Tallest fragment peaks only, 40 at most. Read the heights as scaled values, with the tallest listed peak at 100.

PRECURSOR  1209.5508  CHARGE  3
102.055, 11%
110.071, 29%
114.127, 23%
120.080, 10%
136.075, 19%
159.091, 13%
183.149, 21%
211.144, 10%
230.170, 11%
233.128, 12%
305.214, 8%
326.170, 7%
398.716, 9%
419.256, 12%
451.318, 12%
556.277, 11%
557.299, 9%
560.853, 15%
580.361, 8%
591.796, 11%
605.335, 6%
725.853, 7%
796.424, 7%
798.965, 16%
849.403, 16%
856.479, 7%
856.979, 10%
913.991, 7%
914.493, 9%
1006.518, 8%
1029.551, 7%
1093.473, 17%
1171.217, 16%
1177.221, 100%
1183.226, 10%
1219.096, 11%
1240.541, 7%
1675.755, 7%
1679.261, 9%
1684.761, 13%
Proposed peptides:
  [TMTpro]-NWEDEDFY[Phospho]DSDDDTFLDRTGLIEK[TMTpro] (0.80)
  [TMTpro]-NWEDEDFYDS[Phospho]DDDTFLDRTGLIEK[TMTpro] (0.05)
The site of the modification is ambiguous.
Explained peaks under the best match: Y immonium at 136.075 | b6 at 1093.473 | y11++ at 798.965 | b4 at 849.403 | y7++ at 560.853 | W immonium at 159.091 | b1 at 419.256 | y1 at 451.318 | E immonium at 102.055 | F immonium at 120.080 | y12++ iso1 at 856.979 | y13++ iso1 at 914.493 | cleaved tag at 305.214 | y2 at 580.361 | y12++ at 856.479 | y13++ at 913.991 | b7 at 1240.541 | b2 at 605.335

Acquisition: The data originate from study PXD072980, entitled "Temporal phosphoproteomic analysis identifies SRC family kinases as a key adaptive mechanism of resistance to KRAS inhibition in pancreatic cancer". Source species: Homo sapiens. The study asks how KRAS-mutant pancreatic cancer cells adapt to (K)RAS inhibitors, using temporal phosphotyrosine profiling after treatment of cell lines and patient-derived models. Treatment time points are multiplexed with TMT, so each run holds several conditions of one model. Sample conditions: strain: Panc 04.03; material: pancreatic cancer cells. Digestion enzyme: trypsin. Run on Orbitrap Exploris 480, fragmented with HCD.